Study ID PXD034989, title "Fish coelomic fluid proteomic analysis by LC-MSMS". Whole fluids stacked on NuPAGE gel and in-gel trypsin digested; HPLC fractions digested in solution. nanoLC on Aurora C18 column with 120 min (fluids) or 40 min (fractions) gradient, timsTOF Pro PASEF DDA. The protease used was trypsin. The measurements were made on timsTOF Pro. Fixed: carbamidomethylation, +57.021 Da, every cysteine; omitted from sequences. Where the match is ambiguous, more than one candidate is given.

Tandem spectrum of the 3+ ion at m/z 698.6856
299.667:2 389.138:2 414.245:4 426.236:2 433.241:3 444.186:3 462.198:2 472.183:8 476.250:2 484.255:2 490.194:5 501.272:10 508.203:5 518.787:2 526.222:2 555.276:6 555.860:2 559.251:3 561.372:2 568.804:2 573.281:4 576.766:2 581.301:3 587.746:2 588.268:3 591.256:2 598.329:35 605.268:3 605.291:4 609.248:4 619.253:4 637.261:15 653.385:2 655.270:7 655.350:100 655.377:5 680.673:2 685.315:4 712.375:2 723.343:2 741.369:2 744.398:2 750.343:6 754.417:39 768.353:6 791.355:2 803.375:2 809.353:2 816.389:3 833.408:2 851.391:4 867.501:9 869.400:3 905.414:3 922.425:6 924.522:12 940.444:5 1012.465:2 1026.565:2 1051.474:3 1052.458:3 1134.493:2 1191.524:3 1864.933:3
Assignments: 414.245 -> y4 | 501.272 -> y5 +S | 598.329 -> y6 +P | 299.667 -> y6++ | 655.350 -> y7 +G | 754.417 -> y8 +V | 867.501 -> y9 +L | 924.522 -> y10 +G | 508.203 -> b4 | 655.270 -> b5 +F | 768.353 -> b6 +I | 869.400 -> b7 +T | 940.444 -> b8 +A | 581.301 -> y6-NH3 | 568.804 -> y12-H2O++ | 490.194 -> b4-H2O | 637.261 -> b5-H2O | 750.343 -> b6-H2O | 851.391 -> b7-H2O | 922.425 -> b8-H2O | 1051.474 -> b9-H2O | 1052.458 -> b9-NH3 | 433.241 -> internal FITA | 476.250 -> internal NTFI
Match: EYNTFITAETGLVGPSPAAR - near certain, 99%
Modifications: none
Protein match: Vitellogenin (LOC100136426, A0A1S3P927)
Location: 1257-1276
Neutral mass: 2093.035 Da